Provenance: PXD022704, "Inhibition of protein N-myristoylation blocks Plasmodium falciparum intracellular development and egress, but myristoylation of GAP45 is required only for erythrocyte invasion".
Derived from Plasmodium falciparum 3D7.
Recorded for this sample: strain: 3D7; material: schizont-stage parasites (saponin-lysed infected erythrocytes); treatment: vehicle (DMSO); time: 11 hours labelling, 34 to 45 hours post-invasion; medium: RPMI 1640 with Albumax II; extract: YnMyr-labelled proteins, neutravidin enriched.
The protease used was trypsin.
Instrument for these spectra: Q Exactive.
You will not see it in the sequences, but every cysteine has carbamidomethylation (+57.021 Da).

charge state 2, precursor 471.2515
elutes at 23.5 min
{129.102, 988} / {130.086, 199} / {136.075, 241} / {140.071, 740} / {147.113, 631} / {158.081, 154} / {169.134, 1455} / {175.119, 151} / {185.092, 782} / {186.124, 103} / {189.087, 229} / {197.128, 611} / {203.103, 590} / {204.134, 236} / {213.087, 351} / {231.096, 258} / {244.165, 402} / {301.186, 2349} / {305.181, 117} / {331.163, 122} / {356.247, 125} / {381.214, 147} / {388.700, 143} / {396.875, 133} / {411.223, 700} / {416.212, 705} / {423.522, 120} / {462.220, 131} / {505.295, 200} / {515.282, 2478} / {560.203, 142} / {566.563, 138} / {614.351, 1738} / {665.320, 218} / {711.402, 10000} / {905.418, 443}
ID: ETPVVDGPK (confident)
Theoretical neutral mass: 940.4866 Da
Cleavages seen: 7 of 8
Protein: Glutamate-rich protein GLURP (PF3D7_1035300, Q8IJ56)
Protein positions: 1134-1142
Neutral mass: 940.488 Da
Order taken from the database: E1-T2
Peaks accounted for: y1-H2O = 129.102, y1-NH3 = 130.086, y1 = 147.113, internal PV-CO = 169.134, internal PV = 197.128, a2 = 203.103, b2-H2O = 213.087, b2 = 231.096, y2 = 244.165, y3 = 301.186, internal PVVD = 411.223, y4 = 416.212, y5 = 515.282, y6 = 614.351, y7 = 711.402